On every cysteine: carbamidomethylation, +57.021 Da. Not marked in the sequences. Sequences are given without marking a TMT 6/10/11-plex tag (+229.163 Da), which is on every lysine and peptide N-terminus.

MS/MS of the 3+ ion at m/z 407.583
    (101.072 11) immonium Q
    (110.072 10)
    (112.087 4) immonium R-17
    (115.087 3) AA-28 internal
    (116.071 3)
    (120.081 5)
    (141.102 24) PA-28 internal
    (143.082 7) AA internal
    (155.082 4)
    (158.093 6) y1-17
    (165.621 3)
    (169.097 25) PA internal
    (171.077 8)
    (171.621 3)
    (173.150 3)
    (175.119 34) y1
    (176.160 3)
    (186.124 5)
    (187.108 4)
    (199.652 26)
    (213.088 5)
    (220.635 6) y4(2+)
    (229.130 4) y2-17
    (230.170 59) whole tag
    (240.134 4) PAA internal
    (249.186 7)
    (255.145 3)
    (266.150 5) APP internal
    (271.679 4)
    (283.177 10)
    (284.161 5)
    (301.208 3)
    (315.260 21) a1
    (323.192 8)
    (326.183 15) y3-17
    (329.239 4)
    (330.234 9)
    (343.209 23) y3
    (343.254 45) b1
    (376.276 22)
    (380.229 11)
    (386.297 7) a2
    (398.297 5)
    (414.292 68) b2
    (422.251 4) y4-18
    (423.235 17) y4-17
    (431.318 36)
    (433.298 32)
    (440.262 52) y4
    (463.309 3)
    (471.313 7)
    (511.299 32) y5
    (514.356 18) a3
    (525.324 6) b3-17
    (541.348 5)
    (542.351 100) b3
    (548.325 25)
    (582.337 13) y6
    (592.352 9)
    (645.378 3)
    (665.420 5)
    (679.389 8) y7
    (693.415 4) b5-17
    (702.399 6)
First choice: IAQPAAPPAR (90%); else ALGATDSK (5%)
Different peptides fit this precursor.
Modified residues: only the fixed ones
Molecular formula: C52[13C]4H94N15[15N]O14
Intensity explained: 67%
Cleavages seen: 8 of 9
Residues the ladder does not order: P8-A9

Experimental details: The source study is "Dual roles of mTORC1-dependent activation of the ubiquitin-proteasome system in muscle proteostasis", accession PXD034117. Taxon: Mus musculus. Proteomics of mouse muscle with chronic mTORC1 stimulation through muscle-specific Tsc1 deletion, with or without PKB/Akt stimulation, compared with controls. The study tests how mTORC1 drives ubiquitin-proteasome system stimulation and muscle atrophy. Sample conditions: material: skeletal muscle. The proteins had been digested by trypsin. Spectra were acquired on Q Exactive HF.